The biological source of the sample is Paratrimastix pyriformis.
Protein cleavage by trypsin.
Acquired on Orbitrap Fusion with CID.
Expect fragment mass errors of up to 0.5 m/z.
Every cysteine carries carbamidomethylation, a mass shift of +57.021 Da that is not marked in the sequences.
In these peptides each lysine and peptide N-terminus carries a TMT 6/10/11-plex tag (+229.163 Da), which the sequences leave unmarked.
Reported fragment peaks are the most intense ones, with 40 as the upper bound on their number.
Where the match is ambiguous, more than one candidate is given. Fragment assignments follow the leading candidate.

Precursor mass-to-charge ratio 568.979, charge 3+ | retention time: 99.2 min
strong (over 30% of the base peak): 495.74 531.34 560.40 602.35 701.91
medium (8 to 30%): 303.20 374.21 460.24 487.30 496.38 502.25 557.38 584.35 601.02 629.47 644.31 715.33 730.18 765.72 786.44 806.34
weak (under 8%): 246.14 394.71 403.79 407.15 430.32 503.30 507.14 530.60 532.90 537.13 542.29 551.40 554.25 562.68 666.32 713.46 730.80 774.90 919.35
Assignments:
- y2, 246.14
- y3, 303.20
- y4, 374.21
- b2, 430.32
- b6 2+, 460.24
- b7 2+, 495.74
- y5, 502.25
- y5 M+1, 503.30
- b8 2+, 531.34
- b10 2+, 602.35
- y13-H2O 2+, 629.47
- y7, 644.31
- b11 2+, 666.32
- b12 2+, 701.91
- y8, 715.33
- b13 2+, 730.18
- b14 2+, 765.72
- y9, 786.44
- b5, 806.34
- b6, 919.35
Match: AEQTFLAAAAQAGAR
Conf.: 99%
PTMs: only the fixed ones | Monoisotopic mass: 1703.9158 Da | Matched intensity: 66% | Bonds covered: 10 of 14 | Source protein: Uncharacterized protein (PAPYR_10120, A0ABQ8UCE1) | Protein positions: 105-119 | Species: Paratrimastix pyriformis